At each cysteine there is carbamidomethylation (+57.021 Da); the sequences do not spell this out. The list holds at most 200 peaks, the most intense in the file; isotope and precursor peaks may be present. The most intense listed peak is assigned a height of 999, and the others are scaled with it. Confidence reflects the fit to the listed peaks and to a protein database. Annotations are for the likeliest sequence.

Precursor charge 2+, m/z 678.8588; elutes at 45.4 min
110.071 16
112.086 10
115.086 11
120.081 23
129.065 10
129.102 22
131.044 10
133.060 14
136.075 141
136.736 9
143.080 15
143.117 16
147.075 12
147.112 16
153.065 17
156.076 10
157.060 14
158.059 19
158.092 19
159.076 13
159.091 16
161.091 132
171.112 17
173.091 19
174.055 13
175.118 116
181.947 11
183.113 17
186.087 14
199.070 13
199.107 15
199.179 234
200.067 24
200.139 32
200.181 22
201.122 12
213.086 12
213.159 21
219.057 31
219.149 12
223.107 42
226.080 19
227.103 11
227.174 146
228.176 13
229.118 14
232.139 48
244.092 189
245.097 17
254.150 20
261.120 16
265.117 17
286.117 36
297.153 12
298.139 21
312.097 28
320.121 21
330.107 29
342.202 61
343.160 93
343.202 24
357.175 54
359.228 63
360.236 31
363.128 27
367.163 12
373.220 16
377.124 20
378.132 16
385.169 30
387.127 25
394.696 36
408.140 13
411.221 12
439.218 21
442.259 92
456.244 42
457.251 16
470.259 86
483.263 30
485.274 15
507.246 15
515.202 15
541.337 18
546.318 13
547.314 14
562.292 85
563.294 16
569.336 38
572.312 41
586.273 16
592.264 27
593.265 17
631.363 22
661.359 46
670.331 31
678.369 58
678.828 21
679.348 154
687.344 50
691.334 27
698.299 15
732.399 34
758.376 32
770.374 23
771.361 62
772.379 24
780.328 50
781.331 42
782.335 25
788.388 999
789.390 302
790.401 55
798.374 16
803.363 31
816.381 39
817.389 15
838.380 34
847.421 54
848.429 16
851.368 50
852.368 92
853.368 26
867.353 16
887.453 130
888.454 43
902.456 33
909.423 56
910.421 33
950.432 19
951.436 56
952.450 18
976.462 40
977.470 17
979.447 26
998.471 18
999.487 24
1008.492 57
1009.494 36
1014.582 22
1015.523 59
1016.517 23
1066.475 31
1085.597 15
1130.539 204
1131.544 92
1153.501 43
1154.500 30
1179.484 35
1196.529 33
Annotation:
175.12	y1+
562.29	y5+
691.33	y6+
788.39	y7+
394.70	y7++
887.45	y8+
1130.54	y10+
227.17	b2+
342.20	b3+
470.26	b4+
158.09	y1-NH3+
457.25	y4-H2O+
770.37	y7-H2O+
771.36	y7-NH3+
199.18	a2+
199.11	int(PE-CO)
201.12	int(ID-CO)
227.10	int(PE)
229.12	int(ID)
244.09	int(DQ)
343.16	int(DQV)
357.18	int(IDQ)
456.24	int(IDQV)
112.09	immonium R-NH3
200.18	a2+ M+1
228.18	b2+ M+1
245.10	int(DQ) M+1
563.29	y5+ M+1
789.39	y7+ M+1
888.45	y8+ M+1
1131.54	y10+ M+1
Sequence: LIDQVPESNSVR (0.99)
Modifications: none
Molecular formula: C57H97N17O21
Monoisotopic mass: 1355.7045 Da
Precursor mass error: -1.1 ppm
Explained intensity: 48%
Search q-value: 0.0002

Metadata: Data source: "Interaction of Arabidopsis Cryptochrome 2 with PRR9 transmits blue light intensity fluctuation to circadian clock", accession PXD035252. The sample originates from Arabidopsis thaliana. Sample conditions: genotype: PRR9:PRR9-GFP transgenic; material: seedlings; treatment: blue light 40 µmol m-2 s-1; time: 5 h blue light from ZT0 (ZT5); medium: MS medium with 3% sucrose; extract: GFP-Trap immunoprecipitation of PRR9-GFP, on-bead trypsin digest. Digestion was done with trypsin. Acquisition: HCD on Orbitrap Fusion Lumos.